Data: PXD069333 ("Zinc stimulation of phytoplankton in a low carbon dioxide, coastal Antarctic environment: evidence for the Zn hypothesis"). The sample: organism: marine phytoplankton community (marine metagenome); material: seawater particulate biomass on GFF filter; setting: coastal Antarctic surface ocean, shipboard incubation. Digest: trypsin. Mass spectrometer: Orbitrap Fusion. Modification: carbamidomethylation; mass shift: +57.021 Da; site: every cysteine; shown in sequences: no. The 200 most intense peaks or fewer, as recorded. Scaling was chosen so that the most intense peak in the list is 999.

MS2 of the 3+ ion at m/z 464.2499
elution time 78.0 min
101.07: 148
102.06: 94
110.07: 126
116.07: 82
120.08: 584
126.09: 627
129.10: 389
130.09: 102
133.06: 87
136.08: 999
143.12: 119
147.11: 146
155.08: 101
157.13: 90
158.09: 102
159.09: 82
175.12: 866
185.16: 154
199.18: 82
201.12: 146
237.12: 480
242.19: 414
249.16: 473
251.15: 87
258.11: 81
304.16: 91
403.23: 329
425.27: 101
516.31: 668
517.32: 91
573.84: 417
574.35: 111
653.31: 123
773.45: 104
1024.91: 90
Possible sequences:
1. TYQGPATGVIVER 90%
Molecular formula: C61H99N17O20
Calculated monoisotopic mass: 1389.7252 Da
Explained intensity: 46%
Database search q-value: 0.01
Neutral mass: 1389.728 Da
Order taken from the database: T1-A6, T7-V9
Marked peaks: 101.07 [imm Q] | 102.06 [imm E] | 136.08 [imm Y] | 155.08 [internal-GP] | 158.09 [y1-NH3] | 175.12 [y1] | 237.12 [a2] | 304.16 [y2] | 403.23 [y3] | 516.31 [y4] | 517.32 [y4 iso1] | 773.45 [y7]